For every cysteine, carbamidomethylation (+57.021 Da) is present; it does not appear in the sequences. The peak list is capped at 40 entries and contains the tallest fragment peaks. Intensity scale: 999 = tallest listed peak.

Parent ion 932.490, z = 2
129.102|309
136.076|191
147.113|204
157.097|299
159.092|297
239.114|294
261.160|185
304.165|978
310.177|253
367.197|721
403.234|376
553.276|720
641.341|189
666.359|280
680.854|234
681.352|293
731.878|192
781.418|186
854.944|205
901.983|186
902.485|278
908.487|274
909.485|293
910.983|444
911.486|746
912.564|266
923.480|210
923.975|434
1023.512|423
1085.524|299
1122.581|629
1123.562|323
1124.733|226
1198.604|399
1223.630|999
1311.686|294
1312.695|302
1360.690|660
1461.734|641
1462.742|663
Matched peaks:
147.113 y1
310.177 y2
367.197 y3
553.276 y4
666.359 y5
908.487 y7
1023.512 y8
1122.581 y9
1223.630 y10
1360.690 y11
680.854 y11++
1461.734 y12
157.097 b1
304.165 b2
403.234 b3
641.341 b5
1085.524 b9
1198.604 b10
1311.686 b11
129.102 a1
923.480 precursor-H2O++
923.975 precursor-NH3++
239.114 internal-TH
136.076 Imm-Y
159.092 Imm-W
681.352 y11++ isotope
909.485 y7 isotope
1312.695 b11 isotope
1462.742 y12 isotope
Suggested sequence: (carb)-LFVTHTVDELLWGYK
Confidence: firm
Next best: -
PTMs: carbamylation on the N-terminus
Explained intensity: 79%
From protein: Lysosome membrane protein 2 (SCARB2, Q14108)
Protein's organism: Homo sapiens
Observed mass: 1862.965 Da

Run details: The sample under study is from Homo sapiens. Recorded for this sample: strain: U2OS; treatment: hydroxyurea; time: 2 h; extract: His10-SUMO-2 conjugate purification (denaturing). Cleaved with trypsin. Dissociation method: HCD.